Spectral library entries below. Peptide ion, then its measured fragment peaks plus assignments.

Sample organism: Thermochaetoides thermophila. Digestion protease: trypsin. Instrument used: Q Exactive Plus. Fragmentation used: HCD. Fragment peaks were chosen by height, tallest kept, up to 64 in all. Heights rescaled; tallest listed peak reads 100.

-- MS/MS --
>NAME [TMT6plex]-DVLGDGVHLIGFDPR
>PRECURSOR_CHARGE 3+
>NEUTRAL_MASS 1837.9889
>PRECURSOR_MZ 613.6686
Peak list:
110.07 → 27 (immonium H)
173.47 → 3
175.12 → 11 (y1)
199.18 → 1
223.15 → 2 (internal HL-CO)
230.17 → 2 (cleaved tag)
248.18 → 1
251.15 → 3 (internal HL)
254.16 → 3 (y2-H2O)
255.14 → 5 (y2-NH3)
272.17 → 100 (y2)
287.17 → 1
294.16 → 2 (internal GVH)
345.20 → 2 (b1)
364.23 → 1 (internal HLI)
376.27 → 2
407.24 → 1 (internal GVHL)
444.26 → 3 (b2)
489.78 → 1
497.78 → 5
502.77 → 1 (b8-H2O^2)
511.28 → 2
511.78 → 42 (b8^2)
554.32 → 3
557.35 → 4 (b3)
568.32 → 14 (b9^2)
591.29 → 3 (y5)
610.86 → 1
624.86 → 4 (b10^2)
653.37 → 3 (b11^2)
662.86 → 1
683.35 → 4
704.37 → 5 (y6)
729.40 → 11 (b5)
775.92 → 1
784.42 → 9 (b13^2)
786.42 → 18 (b6)
817.45 → 4 (y7)
839.44 → 1
857.49 → 8 (a7)
884.48 → 2
885.49 → 43 (b7)
954.51 → 1 (y8)
1022.55 → 3 (b8)
Est. probability: 99%

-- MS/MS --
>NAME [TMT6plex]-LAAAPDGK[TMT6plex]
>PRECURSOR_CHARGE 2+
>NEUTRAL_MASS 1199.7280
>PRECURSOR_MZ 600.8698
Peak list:
110.07 → 12
120.08 → 10
136.08 → 8
149.55 → 9
149.55 → 19
149.56 → 16
149.57 → 10
169.13 → 7
173.15 → 7
173.47 → 13
175.12 → 17
217.08 → 12
230.17 → 100 (cleaved tag)
235.17 → 20
248.18 → 35
255.14 → 14
257.68 → 17
272.17 → 7
299.20 → 10
301.21 → 14
313.20 → 15
315.26 → 19 (a1)
329.24 → 20
343.25 → 36 (b1)
376.27 → 33 (y1)
377.21 → 16
386.21 → 8
401.27 → 8
414.29 → 39 (b2)
433.30 → 70 (y2)
485.33 → 48 (b3)
513.36 → 7
536.30 → 27
556.36 → 57 (b4)
579.30 → 10
591.87 → 7 (parent-H2O^2)
615.37 → 9
625.38 → 12
644.38 → 9
645.38 → 78 (y4)
659.35 → 12
683.37 → 8
684.39 → 13
692.91 → 9
716.41 → 32 (y5)
753.41 → 16
768.44 → 33 (b6)
771.42 → 37
787.45 → 26 (y6)
805.39 → 10
815.48 → 7
858.49 → 40 (y7)
859.50 → 13
900.49 → 10
929.53 → 12
967.55 → 7
971.57 → 14
1028.59 → 7
1042.61 → 10
1043.61 → 33
1044.61 → 35
1045.61 → 45
1046.60 → 56
1047.59 → 22
Est. probability: 99%

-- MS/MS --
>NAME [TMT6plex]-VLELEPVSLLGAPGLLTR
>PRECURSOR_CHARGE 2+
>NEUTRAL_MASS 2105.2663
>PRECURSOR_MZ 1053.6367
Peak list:
117.07 → 9
117.08 → 4
117.13 → 12
117.13 → 6
117.18 → 7
117.19 → 3
143.75 → 4
143.86 → 2
173.15 → 3
173.47 → 12
175.12 → 13 (y1)
230.17 → 40 (cleaved tag)
240.17 → 3
248.18 → 3
266.15 → 3
268.16 → 3 (internal PGL)
301.24 → 24 (a1)
329.24 → 53 (b1)
381.25 → 3 (internal PGLL)
389.25 → 3 (y3)
414.33 → 3 (a2)
442.32 → 31 (b2)
543.37 → 9 (a3)
570.36 → 3
571.36 → 68 (b3)
596.37 → 4
621.37 → 2
639.38 → 15 (y6-NH3)
656.40 → 17 (y6)
656.46 → 4 (a4)
684.45 → 44 (b4)
727.44 → 6 (y7)
767.43 → 3 (y8-NH3)
784.47 → 16 (y8)
785.50 → 15 (a5)
813.49 → 97 (b5)
897.55 → 10 (y9)
910.54 → 5 (b6)
1009.61 → 9 (b7)
1010.63 → 13 (y10)
1032.13 → 4
1044.63 → 15 (parent-H2O^2)
1078.63 → 4 (b8-H2O)
1096.64 → 8 (b8)
1097.66 → 21 (y11)
1191.71 → 6 (b9-H2O)
1196.73 → 4 (y12)
1209.73 → 5 (b9)
1275.77 → 3 (y13-H2O)
1276.77 → 3 (y13-H2O+i)
1293.60 → 2
1293.79 → 100 (y13)
1322.81 → 8 (b10)
1379.83 → 8 (b11)
1404.82 → 4 (y14-H2O)
1422.83 → 28 (y14)
1450.86 → 12 (b12)
1535.91 → 19 (y15)
1664.96 → 10 (y16)
1665.96 → 13 (y16+i)
1778.04 → 10 (y17)
1931.41 → 2
1950.14 → 3
1952.15 → 3
Est. probability: 99%

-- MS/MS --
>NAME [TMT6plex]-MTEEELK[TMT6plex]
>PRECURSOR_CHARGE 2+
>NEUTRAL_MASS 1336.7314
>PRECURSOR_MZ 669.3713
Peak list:
131.40 → 1
131.51 → 3
131.52 → 1
155.13 → 1
167.34 → 2
173.15 → 4
173.47 → 12
176.16 → 2
186.15 → 2
188.16 → 2
229.17 → 2
230.17 → 37 (cleaved tag)
231.10 → 1
248.18 → 2
333.21 → 10 (a1)
361.21 → 18 (b1)
376.27 → 20 (y1)
397.50 → 1
397.56 → 1
434.26 → 2 (a2)
462.26 → 7 (b2)
489.36 → 16 (y2)
542.35 → 1
563.30 → 3 (a3)
588.87 → 1
590.30 → 1
591.30 → 12 (b3)
592.31 → 3
618.40 → 11 (y3)
636.84 → 3
646.37 → 2
647.36 → 7
659.85 → 9
660.36 → 20 (parent-H2O^2)
662.36 → 1
692.35 → 4 (a4)
720.34 → 14 (b4)
729.43 → 1 (y4-H2O)
747.44 → 11 (y4)
812.09 → 1
821.39 → 5 (a5)
823.41 → 1
849.38 → 26 (b5)
858.48 → 1 (y5-H2O)
876.48 → 10 (y5)
934.47 → 2 (a6)
959.52 → 1 (y6-H2O)
962.47 → 16 (b6)
976.52 → 1
977.53 → 28 (y6)
979.49 → 1
980.48 → 6
1027.50 → 1
1108.57 → 19
1139.59 → 1
1161.59 → 1
1162.59 → 5
1164.60 → 4
1165.60 → 12
1179.61 → 14
1180.61 → 39
1182.62 → 48
1183.62 → 100
1212.61 → 2
Est. probability: 99%

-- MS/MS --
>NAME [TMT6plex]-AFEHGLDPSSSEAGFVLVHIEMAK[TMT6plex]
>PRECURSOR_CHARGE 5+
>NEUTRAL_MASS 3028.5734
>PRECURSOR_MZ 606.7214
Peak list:
102.05 → 10 (immonium E)
110.07 → 15 (immonium H)
120.08 → 42 (immonium F)
136.08 → 8
177.10 → 6 (internal GF-CO)
199.07 → 6 (internal SE-H2O)
205.10 → 6 (internal GF)
217.08 → 5 (internal SE)
223.15 → 7 (internal HI-CO)
230.17 → 12 (cleaved tag)
237.13 → 7 (internal VH)
251.15 → 6 (internal HI)
304.16 → 12 (internal GFV)
350.22 → 12 (internal LVH)
357.69 → 9 (b4^2)
376.27 → 38 (y1)
386.20 → 19 (b5^2)
417.25 → 6 (internal GFVL)
442.74 → 8 (b6^2)
447.31 → 21 (y2)
463.30 → 5 (internal LVHI)
473.33 → 5
479.27 → 25 (y6^2)
500.26 → 100 (b7^2)
504.33 → 8
523.34 → 17
528.81 → 10 (y7^2)
548.78 → 9 (b8^2)
558.34 → 6
577.32 → 15 (b3)
578.36 → 20 (y3)
583.29 → 16 (b9-H2O^2)
585.35 → 13 (y8^2)
592.30 → 10 (b9^2)
598.85 → 12
599.35 → 16
617.80 → 13
626.81 → 19 (b10-H2O^2)
634.88 → 21 (y9^2)
635.82 → 8 (b10^2)
655.39 → 7
655.89 → 13
661.32 → 17
670.33 → 22 (b11-H2O^2)
705.41 → 14
706.41 → 8
707.39 → 63 (y4)
708.92 → 6
714.38 → 9 (b4)
715.41 → 11
715.91 → 11
729.85 → 5
734.85 → 15 (b12-H2O^2)
736.93 → 25 (y11^2)
743.85 → 19 (b12^2)
771.40 → 8 (b5)
772.45 → 13 (y12^2)
807.88 → 14 (b14^2)
820.48 → 44 (y5)
829.97 → 7
884.48 → 10 (b6)
957.54 → 38 (y6)
999.51 → 45 (b7)
1056.61 → 9 (y7)
Est. probability: 99%